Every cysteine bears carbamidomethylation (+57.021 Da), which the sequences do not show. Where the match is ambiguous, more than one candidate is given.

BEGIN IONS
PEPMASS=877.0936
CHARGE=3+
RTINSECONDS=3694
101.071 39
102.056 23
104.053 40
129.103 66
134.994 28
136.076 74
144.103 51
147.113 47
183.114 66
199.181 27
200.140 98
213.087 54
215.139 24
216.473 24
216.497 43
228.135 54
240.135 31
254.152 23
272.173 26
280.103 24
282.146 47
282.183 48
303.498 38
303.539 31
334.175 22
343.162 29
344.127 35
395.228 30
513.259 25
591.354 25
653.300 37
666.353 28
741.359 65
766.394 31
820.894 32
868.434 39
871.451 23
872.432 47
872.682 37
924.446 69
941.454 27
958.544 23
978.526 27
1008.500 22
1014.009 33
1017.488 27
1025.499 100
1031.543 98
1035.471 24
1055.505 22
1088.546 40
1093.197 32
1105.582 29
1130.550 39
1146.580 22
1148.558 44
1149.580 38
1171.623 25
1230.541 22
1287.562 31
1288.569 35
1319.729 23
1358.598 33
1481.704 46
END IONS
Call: EKEEWGYLIPDMITGTLDEHPR
Chance of being right: 90%
Close rivals: -
PTMs: none
Mass error: +2.3 ppm
Share of listed intensity explained: 30%
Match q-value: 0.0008
Order taken from the database: E1-L8, P10-I13, G15-T16, D18-H20, P21-R22
Labelled peaks: a1 (102.056) | immonium M (104.053) | immonium Y (136.076) | b2-H2O (240.135) | y2 (272.173) | int GYL (334.175) | int PDM (344.127) | y9++ (513.259) | y5 (653.300) | y13++ (741.359) | y6 (766.394) | y8 (924.446) | y9 (1025.499) | b8 (1035.471) | b9-H2O (1130.550) | b9 (1148.558) | y13 (1481.704)

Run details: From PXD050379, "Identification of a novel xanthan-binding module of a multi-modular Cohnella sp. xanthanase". Sample from Cohnella sp. Experimental condition: strain: 56 VKM B-36720; genome: JAZDQE000000000; material: culture supernatant (secretome); extract: in-gel tryptic digest. Proteins were subjected to digestion with trypsin. The fragmentation method was HCD, and the measurements were made on Q Exactive HF.